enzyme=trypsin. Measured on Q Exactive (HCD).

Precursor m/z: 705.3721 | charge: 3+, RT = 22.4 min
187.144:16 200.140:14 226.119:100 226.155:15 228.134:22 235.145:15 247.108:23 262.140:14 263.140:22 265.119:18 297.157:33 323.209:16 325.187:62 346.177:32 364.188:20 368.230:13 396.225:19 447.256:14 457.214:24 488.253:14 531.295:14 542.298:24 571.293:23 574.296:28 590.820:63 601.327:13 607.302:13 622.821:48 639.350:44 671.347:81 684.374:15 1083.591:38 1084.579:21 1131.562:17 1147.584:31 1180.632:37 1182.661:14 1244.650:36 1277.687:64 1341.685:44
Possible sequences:
1. APQVYTIPPPKEQM[Oxidation]AK[Carbamidomethyl]DK	less likely
Precursor neutral mass: 2113.094 Da
Fragment assignments: y2 at 262.140; y3 at 447.256; y9 at 1147.584; y9 2+ at 574.296; y10 2+ at 622.821; y11 at 1341.685; y11 2+ at 671.347; b3 at 297.157; b4 at 396.225; y9-CH4SO 2+ at 542.298; y10-CH4SO at 1180.632; y10-CH4SO 2+ at 590.820; y11-CH4SO at 1277.687; y11-CH4SO 2+ at 639.350; a4 at 368.230; int(PPK) at 323.209; int(PQV) at 325.187; int(VYT-H2O) at 346.177; int(VYT) at 364.188; int(PQVY) at 488.253